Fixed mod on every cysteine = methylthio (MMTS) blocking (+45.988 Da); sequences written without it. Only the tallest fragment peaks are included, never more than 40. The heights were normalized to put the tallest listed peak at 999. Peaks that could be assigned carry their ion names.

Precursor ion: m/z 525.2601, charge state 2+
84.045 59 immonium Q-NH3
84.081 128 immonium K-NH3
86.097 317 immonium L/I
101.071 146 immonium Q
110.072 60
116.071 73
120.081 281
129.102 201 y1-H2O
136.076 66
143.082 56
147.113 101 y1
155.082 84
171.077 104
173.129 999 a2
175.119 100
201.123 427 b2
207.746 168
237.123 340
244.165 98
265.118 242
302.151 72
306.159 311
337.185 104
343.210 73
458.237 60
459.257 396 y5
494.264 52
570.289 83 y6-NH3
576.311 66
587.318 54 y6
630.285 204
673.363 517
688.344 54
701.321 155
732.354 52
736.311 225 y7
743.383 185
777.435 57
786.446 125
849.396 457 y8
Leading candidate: TVLCQPTGGK
Est. probability: 99%
Modified residues: only the fixed ones | Theoretical neutral mass: 1048.5045 Da | Measured neutral mass: 1048.506 Da | Peptide ends: one end was not made by the enzyme | Order taken from the database: T1-V2, P6-G9

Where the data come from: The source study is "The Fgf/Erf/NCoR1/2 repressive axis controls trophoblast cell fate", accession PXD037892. The sample under study is from Mus musculus. Experimental condition: strain: TSGFP trophoblast stem cell line; material: trophoblast stem cells; genotype: Tbl1x-3xFlag overexpression; treatment: PD0325901; dose: 3 µM; extract: anti-FLAG co-immunoprecipitation of nuclear extract, on-bead digest; method: Q Exactive HF. Digested with trypsin. Which fragmentation method? HCD.